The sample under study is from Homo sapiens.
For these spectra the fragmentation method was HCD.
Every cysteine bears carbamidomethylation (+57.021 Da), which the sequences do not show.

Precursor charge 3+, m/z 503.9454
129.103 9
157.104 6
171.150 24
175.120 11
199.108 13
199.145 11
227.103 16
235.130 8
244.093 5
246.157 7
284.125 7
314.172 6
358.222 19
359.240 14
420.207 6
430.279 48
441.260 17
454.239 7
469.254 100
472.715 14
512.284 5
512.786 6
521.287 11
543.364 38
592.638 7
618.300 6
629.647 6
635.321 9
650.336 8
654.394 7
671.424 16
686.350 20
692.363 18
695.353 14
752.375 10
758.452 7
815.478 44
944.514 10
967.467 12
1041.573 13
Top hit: RSPQPEGSQLALAR (high, 99%)
Elemental formula: C63H108N22O21
Mass error: +5.6 ppm
Share of listed intensity explained: 72%
Bond coverage: 10 of 13
Neutral mass: 1508.814 Da
Residues the ladder does not order: R1-Q4
Explained peaks:
129.103 9 none
157.104 6 none
171.150 24 none
175.120 11 y1+
199.108 13 internal PE-CO
199.145 11 none
227.103 16 internal PE
235.130 8 b4++
244.093 5 none
246.157 7 y2+
284.125 7 internal PEG
314.172 6 none
358.222 19 none
359.240 14 y3+
420.207 6 b8++
430.279 48 y4+
441.260 17 a4+
454.239 7 none
469.254 100 b4+
472.715 14 none
512.284 5 y10-H2O++
512.786 6 y10-H2O++ 13C
521.287 11 y10++
543.364 38 y5+
592.638 7 none
618.300 6 none
629.647 6 none
635.321 9 none
650.336 8 none
654.394 7 y6-NH3+
671.424 16 y6+
686.350 20 none
692.363 18 none
695.353 14 b6+
752.375 10 b7+
758.452 7 y7+
815.478 44 y8+
944.514 10 y9+
967.467 12 b9+
1041.573 13 y10+